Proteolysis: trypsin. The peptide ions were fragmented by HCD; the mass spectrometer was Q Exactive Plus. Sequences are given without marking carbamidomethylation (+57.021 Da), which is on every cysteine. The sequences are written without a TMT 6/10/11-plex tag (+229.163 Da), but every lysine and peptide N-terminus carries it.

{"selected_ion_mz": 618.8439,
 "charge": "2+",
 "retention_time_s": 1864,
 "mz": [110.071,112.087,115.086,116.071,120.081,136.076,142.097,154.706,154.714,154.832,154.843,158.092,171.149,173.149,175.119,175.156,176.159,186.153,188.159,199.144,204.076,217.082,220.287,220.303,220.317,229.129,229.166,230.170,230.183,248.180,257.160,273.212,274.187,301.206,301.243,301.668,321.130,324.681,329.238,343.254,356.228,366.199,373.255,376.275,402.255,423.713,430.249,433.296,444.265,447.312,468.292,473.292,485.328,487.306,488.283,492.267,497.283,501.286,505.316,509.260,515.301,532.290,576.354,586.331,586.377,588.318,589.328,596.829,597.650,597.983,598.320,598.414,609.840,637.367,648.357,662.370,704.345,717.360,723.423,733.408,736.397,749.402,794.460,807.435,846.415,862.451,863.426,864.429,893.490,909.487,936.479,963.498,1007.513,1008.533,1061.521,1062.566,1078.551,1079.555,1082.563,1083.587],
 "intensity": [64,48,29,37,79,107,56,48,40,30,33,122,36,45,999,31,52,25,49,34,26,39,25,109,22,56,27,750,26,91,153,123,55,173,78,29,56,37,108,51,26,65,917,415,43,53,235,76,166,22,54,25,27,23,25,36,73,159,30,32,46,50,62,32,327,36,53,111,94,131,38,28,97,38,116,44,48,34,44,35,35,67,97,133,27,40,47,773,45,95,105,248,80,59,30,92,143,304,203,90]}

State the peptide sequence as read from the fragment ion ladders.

Precursor m/z 618.8439, charge 2+, neutral mass 1235.673 Da.

y ions read from the C-terminal end; the starting point is water plus a proton (19.018):
y1 175.119: +156.101 = R
y2 274.187: +99.068 = V
y3 373.255: +99.068 = V
y4 488.283: +115.028 = D
y5 589.328: +101.045 = T
y6 736.397: +147.069 = F
y7 807.435: +71.038 = A
y8 936.479: +129.044 = E
End of the y ladder to MH+: 300.20 = A with the terminal +229.16

b series, read from the N-terminus, starting from a proton (1.007):
b1 301.206: +300.199 = A with the terminal +229.16
b2 430.249: +129.043 = E
b3 501.286: +71.037 = A
b4 648.357: +147.071 = F
b5 749.402: +101.045 = T
b6 864.429: +115.027 = D
b7 963.498: +99.069 = V
b8 1062.566: +99.068 = V
From: last b ion; to: whole peptide (MH+ - H2O); difference: 156.10 = R

The match is AEAFTDVVR (calculated mass 1235.671 Da).

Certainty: confident, 99%
Ion assignments: 112.087 = R-NH3 immonium; 120.081 = F immonium; 158.092 = y_1-NH3; 171.149 = int VV-CO; 175.119 = y_1; 199.144 = int VV; 217.082 = int TD; 230.170 = cleaved tag; 257.160 = y_2-NH3; 273.212 = a_1; 274.187 = y_2; 301.206 = b_1; 356.228 = y_3-NH3; 373.255 = y_3; 402.255 = a_2; 430.249 = b_2; 473.292 = a_3; 488.283 = y_4; 501.286 = b_3; 589.328 = y_5; 609.840 = prec-H2O^2+; 648.357 = b_4; 736.397 = y_6; 749.402 = b_5; 807.435 = y_7; 846.415 = b_6-H2O; 864.429 = b_6; 936.479 = y_8; 963.498 = b_7; 1062.566 = b_8